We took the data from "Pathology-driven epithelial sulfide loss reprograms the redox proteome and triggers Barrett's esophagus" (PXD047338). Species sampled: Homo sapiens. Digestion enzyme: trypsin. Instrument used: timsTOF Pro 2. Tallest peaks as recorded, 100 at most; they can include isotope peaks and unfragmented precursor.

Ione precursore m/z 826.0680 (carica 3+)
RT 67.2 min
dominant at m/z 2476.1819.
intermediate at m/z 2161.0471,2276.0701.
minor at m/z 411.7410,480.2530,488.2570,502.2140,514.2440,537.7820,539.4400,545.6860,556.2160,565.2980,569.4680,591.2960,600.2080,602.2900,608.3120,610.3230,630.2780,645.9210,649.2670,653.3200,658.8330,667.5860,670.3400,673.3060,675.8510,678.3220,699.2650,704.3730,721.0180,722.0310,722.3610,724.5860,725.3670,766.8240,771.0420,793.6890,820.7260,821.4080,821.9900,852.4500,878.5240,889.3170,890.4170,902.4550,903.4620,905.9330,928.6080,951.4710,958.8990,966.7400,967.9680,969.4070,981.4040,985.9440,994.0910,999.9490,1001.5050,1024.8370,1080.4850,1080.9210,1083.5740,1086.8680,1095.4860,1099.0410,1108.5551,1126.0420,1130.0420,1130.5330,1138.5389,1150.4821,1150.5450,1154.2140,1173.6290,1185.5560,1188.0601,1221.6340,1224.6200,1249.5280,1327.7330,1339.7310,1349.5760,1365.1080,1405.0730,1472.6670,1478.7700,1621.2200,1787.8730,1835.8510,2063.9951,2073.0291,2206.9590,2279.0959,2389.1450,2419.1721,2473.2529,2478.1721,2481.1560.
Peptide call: SLDPEEEAEHPIKISYAQYEK - 55% / none of these - 45%
Precursor neutral mass: 2475.182 Da
Interpreted peaks: 1001.5050 (y(8)); 565.2980 (y(9)²⁺); 1339.7310 (y(11)); 903.4620 (y(15)²⁺); 967.9680 (y(16)²⁺); 2063.9951 (y(17)); 2161.0471 (y(18)); 721.0180 (y(18)³⁺); 2276.0701 (y(19)); 1138.5389 (y(19)²⁺); 2389.1450 (y(20)); 1787.8730 (y(15)-H2O); 1130.0420 (y(19)-NH3²⁺); 2476.1819 (parent)